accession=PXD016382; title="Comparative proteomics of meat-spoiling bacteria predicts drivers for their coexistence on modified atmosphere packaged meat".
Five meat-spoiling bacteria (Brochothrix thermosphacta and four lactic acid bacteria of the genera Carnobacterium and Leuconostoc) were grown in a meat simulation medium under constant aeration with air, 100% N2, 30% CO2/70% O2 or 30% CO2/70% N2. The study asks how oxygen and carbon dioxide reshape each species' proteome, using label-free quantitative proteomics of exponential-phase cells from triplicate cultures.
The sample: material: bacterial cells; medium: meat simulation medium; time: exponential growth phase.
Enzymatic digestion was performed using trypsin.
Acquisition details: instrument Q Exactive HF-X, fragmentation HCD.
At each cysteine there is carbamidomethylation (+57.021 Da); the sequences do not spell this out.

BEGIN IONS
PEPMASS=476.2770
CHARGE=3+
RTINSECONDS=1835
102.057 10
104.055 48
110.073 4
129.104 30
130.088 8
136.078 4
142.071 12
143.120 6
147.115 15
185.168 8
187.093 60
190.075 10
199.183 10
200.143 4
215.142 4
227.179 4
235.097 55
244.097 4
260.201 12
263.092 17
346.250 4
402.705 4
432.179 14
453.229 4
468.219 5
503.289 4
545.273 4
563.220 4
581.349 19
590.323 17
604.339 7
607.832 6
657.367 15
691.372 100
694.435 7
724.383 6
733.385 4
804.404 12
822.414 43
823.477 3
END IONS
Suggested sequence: IVRPDIEEEAKK
Est. probability: 99%
Modified residues: none
Molecular formula: C62H107N17O21
Calculated monoisotopic mass: 1425.7827 Da
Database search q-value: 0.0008
From protein: Small ribosomal subunit protein bS6 (rpsF, A0A1D2L7S2)
Protein positions: 9-20
Organism: Brochothrix thermosphacta
Neutral mass: 1425.809 Da
Cleavage: one end was not made by the enzyme
Order not fixed by the main ion series: R3-D5, A10-K11
Fragment assignments:
mz,ion
102.057,imm E
129.104,y1-H2O+
130.088,y1-NH3+
147.115,y1+
185.168,a2+
346.250,y3+
581.349,b5+
604.339,y5+
607.832,y10++
657.367,y11++
694.435,b6+
733.385,y6+
823.477,b7+